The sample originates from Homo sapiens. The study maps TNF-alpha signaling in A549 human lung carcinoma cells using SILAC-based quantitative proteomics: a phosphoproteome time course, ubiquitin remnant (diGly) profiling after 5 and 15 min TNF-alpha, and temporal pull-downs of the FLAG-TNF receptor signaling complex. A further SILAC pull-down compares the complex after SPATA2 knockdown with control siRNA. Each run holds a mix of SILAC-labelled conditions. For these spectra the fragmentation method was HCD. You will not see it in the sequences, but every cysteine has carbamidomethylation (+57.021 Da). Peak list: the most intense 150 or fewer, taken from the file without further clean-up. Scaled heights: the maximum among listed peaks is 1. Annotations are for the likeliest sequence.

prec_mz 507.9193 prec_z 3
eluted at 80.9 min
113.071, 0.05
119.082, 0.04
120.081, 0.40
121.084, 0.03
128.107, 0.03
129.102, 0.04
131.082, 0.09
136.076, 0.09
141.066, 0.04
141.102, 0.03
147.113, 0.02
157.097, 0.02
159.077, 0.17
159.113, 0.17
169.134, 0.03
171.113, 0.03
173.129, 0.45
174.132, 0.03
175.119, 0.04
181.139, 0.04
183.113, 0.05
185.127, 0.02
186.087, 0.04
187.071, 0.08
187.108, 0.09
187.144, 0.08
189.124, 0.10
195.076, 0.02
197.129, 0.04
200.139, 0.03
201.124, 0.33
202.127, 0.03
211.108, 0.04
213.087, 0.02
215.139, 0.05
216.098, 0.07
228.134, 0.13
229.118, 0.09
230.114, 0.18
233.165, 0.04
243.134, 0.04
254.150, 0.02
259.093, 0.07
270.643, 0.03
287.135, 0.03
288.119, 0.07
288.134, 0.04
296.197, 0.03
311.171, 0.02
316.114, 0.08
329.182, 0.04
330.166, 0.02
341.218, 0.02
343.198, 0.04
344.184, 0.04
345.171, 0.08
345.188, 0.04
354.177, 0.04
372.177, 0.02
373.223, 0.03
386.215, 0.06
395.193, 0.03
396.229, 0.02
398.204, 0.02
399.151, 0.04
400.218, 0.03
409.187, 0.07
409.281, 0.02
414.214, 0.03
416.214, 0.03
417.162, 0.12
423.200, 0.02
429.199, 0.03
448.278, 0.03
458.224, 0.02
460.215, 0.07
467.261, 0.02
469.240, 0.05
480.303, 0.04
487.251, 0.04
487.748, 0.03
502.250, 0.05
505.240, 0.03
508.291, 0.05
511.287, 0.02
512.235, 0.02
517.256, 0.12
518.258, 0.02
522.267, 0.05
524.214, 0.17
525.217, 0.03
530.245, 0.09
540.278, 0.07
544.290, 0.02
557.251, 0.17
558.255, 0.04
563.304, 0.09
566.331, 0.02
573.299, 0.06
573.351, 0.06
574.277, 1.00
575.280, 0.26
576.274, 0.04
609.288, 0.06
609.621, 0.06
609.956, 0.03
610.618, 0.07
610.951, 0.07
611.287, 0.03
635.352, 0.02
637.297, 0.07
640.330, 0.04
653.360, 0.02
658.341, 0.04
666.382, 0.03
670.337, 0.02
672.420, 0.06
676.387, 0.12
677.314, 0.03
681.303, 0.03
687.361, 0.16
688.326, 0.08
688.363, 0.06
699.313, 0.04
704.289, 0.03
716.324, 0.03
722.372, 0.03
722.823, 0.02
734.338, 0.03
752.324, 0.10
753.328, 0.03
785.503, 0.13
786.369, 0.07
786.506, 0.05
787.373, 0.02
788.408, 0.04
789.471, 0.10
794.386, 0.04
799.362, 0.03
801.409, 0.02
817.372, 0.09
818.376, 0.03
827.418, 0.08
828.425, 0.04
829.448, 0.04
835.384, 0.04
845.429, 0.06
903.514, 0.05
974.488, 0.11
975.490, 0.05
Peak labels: 230.114 y2 +PN; 386.215 y3 +R; 517.256 y4 +M; 574.277 y5 +G; 687.361 y6 +I; 344.184 y6(2+); 788.408 y7 +T; 845.429 y8 +G; 159.077 b2 +TG; 288.119 b3 +E; 417.162 b4 +E; 530.245 b5 +I; 677.314 b6 +F; 734.338 b7 +G; 835.384 b8 +T; 213.087 y2-17; 557.251 y5-17; 670.337 y6-17; 827.418 y8-18; 414.214 y8-18(2+); 974.488 y9-18; 544.290 y10-18(2+); 141.066 b2-18; 399.151 b4-18; 512.235 b5-18; 716.324 b7-18; 817.372 b8-18; 131.082 a2; 502.250 a5; 171.113 int IG; 187.071 int GE; 187.144 int TI-28; 197.129 int TI-18; 215.139 int TI; 243.134 int EI; 259.093 int EE; 316.114 int GEE; 329.182 int GTIG; 345.171 int GMR; 372.177 int EEI; 429.199 int GEEI; 120.081 imm. F; 121.084 imm. F M+1; 518.258 y4 M+1; 558.255 y5-17 M+1; 575.280 y5 M+1; 688.363 y6 M+1; 818.376 b8-18 M+1; 828.425 y8-18 M+1; 975.490 y9-18 M+1
Interpretation: TGEEIFGTIGMRPN, probability 0.99
Molecular formula: C65H104N18O22S
Monoisotopic mass: 1520.7293 Da
Bond coverage: 11 of 13
Taxon: Homo sapiens
Observed mass: 1520.736 Da